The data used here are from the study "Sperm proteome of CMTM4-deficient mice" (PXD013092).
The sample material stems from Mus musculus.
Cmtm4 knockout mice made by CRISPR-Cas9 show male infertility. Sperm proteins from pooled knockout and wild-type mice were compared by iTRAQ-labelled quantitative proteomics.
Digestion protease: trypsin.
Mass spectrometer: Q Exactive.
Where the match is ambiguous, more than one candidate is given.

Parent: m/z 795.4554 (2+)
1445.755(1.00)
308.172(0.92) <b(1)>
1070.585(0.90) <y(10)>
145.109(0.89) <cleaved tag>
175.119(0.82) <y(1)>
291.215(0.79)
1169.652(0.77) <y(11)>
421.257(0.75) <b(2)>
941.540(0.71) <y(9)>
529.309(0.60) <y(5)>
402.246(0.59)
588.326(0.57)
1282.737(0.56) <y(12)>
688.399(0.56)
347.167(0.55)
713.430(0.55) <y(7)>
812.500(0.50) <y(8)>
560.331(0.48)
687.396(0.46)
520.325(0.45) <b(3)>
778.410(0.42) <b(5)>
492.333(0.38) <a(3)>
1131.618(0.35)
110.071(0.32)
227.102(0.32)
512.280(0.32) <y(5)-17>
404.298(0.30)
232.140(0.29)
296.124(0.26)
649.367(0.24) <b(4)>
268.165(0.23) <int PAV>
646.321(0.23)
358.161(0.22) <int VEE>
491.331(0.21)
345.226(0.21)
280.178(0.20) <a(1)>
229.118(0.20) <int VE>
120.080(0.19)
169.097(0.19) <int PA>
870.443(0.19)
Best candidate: (+144.10)-YLVEEVALPAVSR (99%)
Molecular formula: C70[13C]3H120N17[15N]O21
Calculated monoisotopic mass: 1588.8946 Da
Precursor error: +1.0 ppm
Explained intensity: 58%
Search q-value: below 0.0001
From protein: Espin (Espn, Q9ET47)
Taxon: Mus musculus
Residues the ladder does not order: A7-L8, P9-S12